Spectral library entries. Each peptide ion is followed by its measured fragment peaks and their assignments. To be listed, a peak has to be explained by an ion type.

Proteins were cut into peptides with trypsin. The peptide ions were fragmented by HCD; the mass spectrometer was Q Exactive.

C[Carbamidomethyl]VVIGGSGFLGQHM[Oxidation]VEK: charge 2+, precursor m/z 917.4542
120.081 611 imm. F
133.043 662 a(1)
147.113 477 y(1)
232.112 5986 a(2)
260.107 10000 b(2)
331.181 1262 a(3)
359.175 9688 b(3)
444.266 512 a(4)
472.261 789 b(4)
522.260 594 y(4)
595.324 423 y(5)-CH4SO
659.320 1081 y(5)
681.827 578 y(13)²⁺
738.374 1483 y(14)²⁺
780.403 707 y(7)-CH4SO
787.905 768 y(15)²⁺
788.407 921 y(15)²⁺+i
844.396 1368 y(7)
885.459 948 prec-CH4SO²⁺
908.944 698 prec-NH3²⁺
957.482 927 y(8)
1161.575 1014 y(10)
1241.628 962 y(12)-CH4SO
1248.608 806 y(11)
1298.652 3042 y(13)-CH4SO
1305.619 1216 y(12)
1345.628 532 y(13)-NH3
1362.651 4641 y(13)
1411.740 1471 y(14)-CH4SO
1475.735 2617 y(14)
1574.810 942 y(15)
Estimated confidence: secure

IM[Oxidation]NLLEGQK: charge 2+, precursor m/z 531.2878
101.072 6061 imm. Q
102.056 3497 imm. E
129.103 9982 y(1)-H2O
130.087 5166 y(1)-NH3
147.113 6526 y(1)
258.144 2876 y(2)-NH3
332.195 3699 y(3)
375.169 3325 b(3)
461.234 2996 y(4)
574.319 4401 y(5)
801.450 10000 y(7)
948.478 4713 y(8)
Estimated confidence: secure